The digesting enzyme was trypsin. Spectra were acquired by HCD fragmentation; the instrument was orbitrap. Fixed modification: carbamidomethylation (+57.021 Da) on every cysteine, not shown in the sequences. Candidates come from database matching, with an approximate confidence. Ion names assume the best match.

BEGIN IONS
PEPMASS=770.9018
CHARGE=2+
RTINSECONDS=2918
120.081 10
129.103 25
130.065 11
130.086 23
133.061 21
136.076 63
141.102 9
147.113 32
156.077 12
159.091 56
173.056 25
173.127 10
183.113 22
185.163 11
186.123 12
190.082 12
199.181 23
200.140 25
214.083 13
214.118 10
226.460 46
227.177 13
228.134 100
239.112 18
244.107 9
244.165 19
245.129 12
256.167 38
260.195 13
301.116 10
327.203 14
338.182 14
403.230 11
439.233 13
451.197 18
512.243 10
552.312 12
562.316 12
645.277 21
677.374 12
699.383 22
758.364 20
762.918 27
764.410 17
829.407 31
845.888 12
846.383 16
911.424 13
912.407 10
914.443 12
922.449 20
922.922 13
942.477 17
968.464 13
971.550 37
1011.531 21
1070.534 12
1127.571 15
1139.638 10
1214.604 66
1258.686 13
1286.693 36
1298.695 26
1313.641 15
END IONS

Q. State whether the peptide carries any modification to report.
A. No, none.

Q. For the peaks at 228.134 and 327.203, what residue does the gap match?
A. Gap: 99.069 | Match: valine (V) | Residue mass: 99.068

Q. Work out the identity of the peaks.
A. y4+ = 451.20 | y6+ = 645.28 | y7+ = 758.36 | y8+ = 829.41 | y9+ = 942.48 | y11+ = 1070.53 | y12+ = 1127.57 | y13+ = 1214.60 | b2+ = 228.13 | b3+ = 327.20 | a2+ = 200.14 | internal-AIA = 256.17 | F immonium = 120.08

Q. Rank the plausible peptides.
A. LNVSGGAIALGHPFGM
Posterior probability: 99%